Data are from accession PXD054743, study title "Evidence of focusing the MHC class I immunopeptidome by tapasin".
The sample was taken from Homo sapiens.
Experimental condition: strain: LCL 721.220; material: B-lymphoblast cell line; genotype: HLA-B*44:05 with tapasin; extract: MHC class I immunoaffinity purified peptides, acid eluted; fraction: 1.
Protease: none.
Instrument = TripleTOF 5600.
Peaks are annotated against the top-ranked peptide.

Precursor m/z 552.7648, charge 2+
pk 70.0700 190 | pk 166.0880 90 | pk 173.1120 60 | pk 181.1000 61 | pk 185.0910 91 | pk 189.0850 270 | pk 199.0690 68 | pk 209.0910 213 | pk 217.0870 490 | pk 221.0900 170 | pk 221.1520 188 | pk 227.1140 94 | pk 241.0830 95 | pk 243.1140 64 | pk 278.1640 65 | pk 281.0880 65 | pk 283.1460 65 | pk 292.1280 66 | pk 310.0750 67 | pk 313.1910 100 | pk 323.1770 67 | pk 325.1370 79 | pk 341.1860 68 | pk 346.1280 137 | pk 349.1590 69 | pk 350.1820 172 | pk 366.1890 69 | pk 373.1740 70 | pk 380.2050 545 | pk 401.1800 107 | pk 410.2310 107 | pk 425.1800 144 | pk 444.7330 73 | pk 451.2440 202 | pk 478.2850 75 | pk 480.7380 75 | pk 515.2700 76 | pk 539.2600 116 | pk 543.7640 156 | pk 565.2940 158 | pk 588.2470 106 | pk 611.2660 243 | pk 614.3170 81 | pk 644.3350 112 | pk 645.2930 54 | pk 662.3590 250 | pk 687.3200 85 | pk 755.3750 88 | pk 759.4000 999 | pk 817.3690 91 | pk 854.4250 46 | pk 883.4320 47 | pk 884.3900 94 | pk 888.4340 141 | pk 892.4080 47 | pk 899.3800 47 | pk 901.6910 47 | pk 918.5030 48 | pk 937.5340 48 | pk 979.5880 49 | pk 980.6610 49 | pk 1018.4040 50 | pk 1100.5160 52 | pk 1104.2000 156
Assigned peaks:
y7: 759.4000
y7^2: 380.2050
a2: 189.0850
y6: 662.3590
y5: 565.2940
p-H2O^2: 543.7640
y8: 888.4340
b3: 346.1280
y6-H2O: 644.3350
int(PSK): 313.1910
y1: 166.0880
y8^2: 444.7330
b2-H2O: 199.0690
Peptide call: SEEPPSKPSF
Reliability: firm
Modified residues: none; Formula: C49H73N11O18; Calculated mass: 1103.5135 Da; Intensity explained: 38%; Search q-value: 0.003; Source protein: Kinesin-like protein KIF18B (KIF18B, Q86Y91); Species: Homo sapiens; Measured neutral mass: 1103.515 Da; Residues whose order the peaks leave open: S1-E2, S6-S9